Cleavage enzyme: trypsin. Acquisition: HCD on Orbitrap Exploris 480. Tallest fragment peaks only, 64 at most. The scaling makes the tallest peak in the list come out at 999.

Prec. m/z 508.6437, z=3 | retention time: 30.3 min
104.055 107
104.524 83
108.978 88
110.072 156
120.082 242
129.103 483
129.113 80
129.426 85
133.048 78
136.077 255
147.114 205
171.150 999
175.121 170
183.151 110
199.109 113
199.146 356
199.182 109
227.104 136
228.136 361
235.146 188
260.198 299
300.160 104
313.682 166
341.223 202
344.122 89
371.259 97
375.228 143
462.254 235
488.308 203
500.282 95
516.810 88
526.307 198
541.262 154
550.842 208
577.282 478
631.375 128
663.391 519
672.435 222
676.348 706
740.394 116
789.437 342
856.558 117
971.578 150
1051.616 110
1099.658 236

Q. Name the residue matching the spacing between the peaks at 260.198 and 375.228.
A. gap=115.030; residue=aspartate (D); residue mass=115.027

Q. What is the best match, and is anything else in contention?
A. VVPEKDALALIDLK (confidence 99%)

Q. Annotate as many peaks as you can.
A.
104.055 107 n/a
104.524 83 n/a
108.978 88 n/a
110.072 156 n/a
120.082 242 n/a
129.103 483 y1-H2O
129.113 80 n/a
129.426 85 n/a
133.048 78 n/a
136.077 255 n/a
147.114 205 y1
171.150 999 a2
175.121 170 n/a
183.151 110 n/a
199.109 113 n/a
199.146 356 b2
199.182 109 n/a
227.104 136 n/a
228.136 361 n/a
235.146 188 n/a
260.198 299 y2
300.160 104 internal-DAL
313.682 166 n/a
341.223 202 n/a
344.122 89 n/a
371.259 97 n/a
375.228 143 y3
462.254 235 n/a
488.308 203 y4
500.282 95 n/a
516.810 88 n/a
526.307 198 n/a
541.262 154 internal-PEKDA
550.842 208 n/a
577.282 478 n/a
631.375 128 n/a
663.391 519 y12++
672.435 222 y6
676.348 706 n/a
740.394 116 n/a
789.437 342 n/a
856.558 117 y8
971.578 150 y9
1051.616 110 n/a
1099.658 236 n/a
Likely also present: GGLLVDVGMR, 2+, precursor 508.78. Ions: 175.121 -> y1; 228.136 -> b3; 341.223 -> b4; 462.254 -> y4; 577.282 -> y5; 676.348 -> y6; 789.437 -> y7